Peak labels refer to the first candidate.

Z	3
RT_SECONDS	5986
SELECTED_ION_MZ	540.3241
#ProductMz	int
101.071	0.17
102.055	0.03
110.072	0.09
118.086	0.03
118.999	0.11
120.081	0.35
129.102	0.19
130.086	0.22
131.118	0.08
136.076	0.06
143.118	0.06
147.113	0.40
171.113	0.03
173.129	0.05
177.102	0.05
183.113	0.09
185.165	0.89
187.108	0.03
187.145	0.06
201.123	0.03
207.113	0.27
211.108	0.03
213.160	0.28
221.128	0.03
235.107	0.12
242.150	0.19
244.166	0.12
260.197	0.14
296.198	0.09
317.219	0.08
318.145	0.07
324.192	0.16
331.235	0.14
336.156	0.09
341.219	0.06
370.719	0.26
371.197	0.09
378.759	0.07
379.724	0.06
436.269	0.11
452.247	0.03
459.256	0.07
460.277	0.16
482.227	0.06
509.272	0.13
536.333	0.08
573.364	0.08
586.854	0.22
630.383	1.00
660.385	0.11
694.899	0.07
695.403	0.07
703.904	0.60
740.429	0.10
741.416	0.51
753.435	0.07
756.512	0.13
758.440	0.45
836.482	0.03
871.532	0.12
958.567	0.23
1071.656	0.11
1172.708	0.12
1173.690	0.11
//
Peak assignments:
* 147.11 = y1 +K
* 260.20 = y2 +L
* 317.22 = y3 +G
* 244.17 = y5++ +AV
* 756.51 = y7 +LR
* 378.76 = y7++
* 871.53 = y8 +D
* 436.27 = y8++
* 958.57 = y9 +S
* 1071.66 = y10 +L
* 536.33 = y10++
* 1172.71 = y11 +T
* 586.85 = y11++
* 660.39 = y12++ +F
* 703.90 = y13++ +S
* 753.44 = y14++ +V
* 213.16 = b2 +LV
* 129.10 = y1-H2O
* 130.09 = y1-NH3
* 694.90 = y13-H2O++
* 185.17 = a2
* 143.12 = internal AV-CO
* 171.11 = internal AV
* 173.13 = internal LS-CO
* 183.11 = internal LS-H2O
* 187.11 = internal VS
* 201.12 = internal LS
* 207.11 = internal SF-CO
* 235.11 = internal SF
* 318.15 = internal SFT-H2O
* 336.16 = internal SFT
* 341.22 = internal AVGL
* 120.08 = immonium F
* 695.40 = y13-H2O++ isotope
Candidate: LVSFTLSDLRAVGLK, high
Mods: none
Precursor mass error: +3.1 ppm
Matched intensity: 56%
Bond coverage: 12 of 14
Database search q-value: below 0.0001
Source protein: E3 ubiquitin-protein ligase HECW2 (Hecw2, Q6I6G8)
Species: Mus musculus
Precursor neutral mass: 1617.950 Da
Residues the ladder does not order: L9-R10, A11-V12

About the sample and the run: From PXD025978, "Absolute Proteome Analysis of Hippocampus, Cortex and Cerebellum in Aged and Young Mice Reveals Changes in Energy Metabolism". The sample material stems from Mus musculus. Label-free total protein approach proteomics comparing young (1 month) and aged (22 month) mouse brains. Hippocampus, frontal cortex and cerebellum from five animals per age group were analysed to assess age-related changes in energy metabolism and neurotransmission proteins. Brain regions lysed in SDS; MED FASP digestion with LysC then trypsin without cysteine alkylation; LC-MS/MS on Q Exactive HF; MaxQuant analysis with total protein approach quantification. Protein digestion was performed with trypsin. Instrument used: Q Exactive HF. Fragmentation used: HCD.